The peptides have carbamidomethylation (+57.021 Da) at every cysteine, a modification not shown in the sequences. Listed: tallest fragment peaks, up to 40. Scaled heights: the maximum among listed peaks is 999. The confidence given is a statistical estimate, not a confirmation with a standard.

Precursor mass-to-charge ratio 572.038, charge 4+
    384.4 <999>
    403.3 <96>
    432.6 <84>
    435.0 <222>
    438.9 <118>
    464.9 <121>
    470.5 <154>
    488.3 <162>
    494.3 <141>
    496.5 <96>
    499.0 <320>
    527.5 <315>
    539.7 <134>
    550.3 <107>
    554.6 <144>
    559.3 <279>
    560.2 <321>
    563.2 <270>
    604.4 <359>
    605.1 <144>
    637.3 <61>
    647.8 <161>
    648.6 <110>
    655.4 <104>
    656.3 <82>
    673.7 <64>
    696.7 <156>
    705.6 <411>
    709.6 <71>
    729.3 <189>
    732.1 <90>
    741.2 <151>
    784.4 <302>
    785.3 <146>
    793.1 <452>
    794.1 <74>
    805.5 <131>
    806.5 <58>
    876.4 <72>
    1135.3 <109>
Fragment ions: 655.4 (y7); 435.0 (y9²⁺ +GR); 499.0 (y11²⁺ +GA); 527.5 (y12²⁺ +G); 384.4 (y13³⁺ +P); 604.4 (y14²⁺ +G); 647.8 (y15²⁺ +S); 432.6 (y15³⁺); 705.6 (y16²⁺ +D); 741.2 (y17²⁺ +A); 494.3 (y17³⁺); 805.5 (b7); 876.4 (b8 +A); 438.9 (b8²⁺); 496.5 (b9²⁺ +D); 539.7 (b10²⁺ +S); 1135.3 (b11 +G); 673.7 (b14²⁺ +PGG); 709.6 (b15²⁺ +A); 732.1 (y17-H2O²⁺); 403.3 (b7²⁺ or y14³⁺); 470.5 (y10²⁺ or y16³⁺); 488.3 (b4-H2O or y17-H2O³⁺); 806.5 (b7+i)
Match: TKEM[Oxidation]EGLADSGPGGAGRPAAVAAR
ID confidence: 90%
Modifications: oxidation on M4
Monoisotopic mass: 2284.1230 Da
Backbone bonds with an ion: 10 of 23
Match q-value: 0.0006
Protein match: Protein capicua homolog (CIC, Q96RK0)
Location: 529-552
Taxon: Homo sapiens
Residues the ladder does not order: T1-L7, G16-R17, P18-R24

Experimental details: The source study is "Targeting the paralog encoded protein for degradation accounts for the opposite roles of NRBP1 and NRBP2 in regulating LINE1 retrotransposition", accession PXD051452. The sample material stems from Homo sapiens. Digestion: trypsin. Low-resolution MS/MS; allow 0.5 m/z on fragment masses.